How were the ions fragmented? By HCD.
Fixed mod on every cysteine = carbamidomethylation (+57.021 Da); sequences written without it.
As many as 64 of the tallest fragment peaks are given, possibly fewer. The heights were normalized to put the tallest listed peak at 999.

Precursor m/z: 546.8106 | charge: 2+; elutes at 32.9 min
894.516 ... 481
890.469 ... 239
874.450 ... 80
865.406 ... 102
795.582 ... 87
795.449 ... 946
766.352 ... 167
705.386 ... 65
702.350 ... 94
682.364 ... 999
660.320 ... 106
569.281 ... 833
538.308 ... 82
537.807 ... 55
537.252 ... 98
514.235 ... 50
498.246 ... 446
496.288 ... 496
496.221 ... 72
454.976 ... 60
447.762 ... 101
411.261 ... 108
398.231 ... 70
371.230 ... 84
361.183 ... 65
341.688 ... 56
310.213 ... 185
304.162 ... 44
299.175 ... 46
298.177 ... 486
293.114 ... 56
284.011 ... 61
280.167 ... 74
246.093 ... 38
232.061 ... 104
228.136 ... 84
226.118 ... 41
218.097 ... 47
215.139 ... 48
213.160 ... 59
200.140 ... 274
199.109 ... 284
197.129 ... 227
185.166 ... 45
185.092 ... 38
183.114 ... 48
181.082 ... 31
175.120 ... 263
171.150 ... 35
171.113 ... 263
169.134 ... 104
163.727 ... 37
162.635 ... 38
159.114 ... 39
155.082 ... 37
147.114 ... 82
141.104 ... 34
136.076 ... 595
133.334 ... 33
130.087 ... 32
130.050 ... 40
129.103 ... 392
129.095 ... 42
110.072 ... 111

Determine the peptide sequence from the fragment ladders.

Converting the precursor at m/z 546.8106 (2+) to neutral mass gives 1091.607 Da.

Take water plus a proton (19.018) as the start and read the y series from the C-terminus:
y1 175.120: +156.102 = R
y2 304.162: +129.042 = E
y3 361.183: +57.021 = G
y4 498.246: +137.063 = H
y5 569.281: +71.035 = A
y6 682.364: +113.083 = L/I
y7 795.449: +113.085 = L/I
y8 894.516: +99.067 = V
Subtract the last y ion from the whole peptide (MH+): 198.10 = possibly P + T (order not shown)

For the b series, read from the N-terminus and start from a proton (1.007):
b2 199.109: +198.102 = possibly P + T (order not shown)
b3 298.177: +99.068 = V
b4 411.261: +113.084 = L/I

From these steps alone: <198.102>VLLAHGER. Mass does not tell L from I, so L stands for either.

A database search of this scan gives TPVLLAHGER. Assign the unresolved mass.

Gap 198.102 -> TP (198.100)
Peptide mass: 1091.609 Da (calculated).

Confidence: very high
Peak annotations:
110.072: immonium H
169.134: internal-PV-28
171.113: a2
175.120: y1
185.166: internal-VL-28
197.129: internal-PV
199.109: b2
213.160: internal-VL
280.167: b3-18
298.177: b3
304.162: y2
310.213: internal-PVL
341.688: y6(2+)
361.183: y3
398.231: y7(2+)
411.261: b4
447.762: y8(2+)
496.288: y9(2+)
498.246: y4
537.807: parent-18(2+)
569.281: y5
682.364: y6
795.449: y7
894.516: y8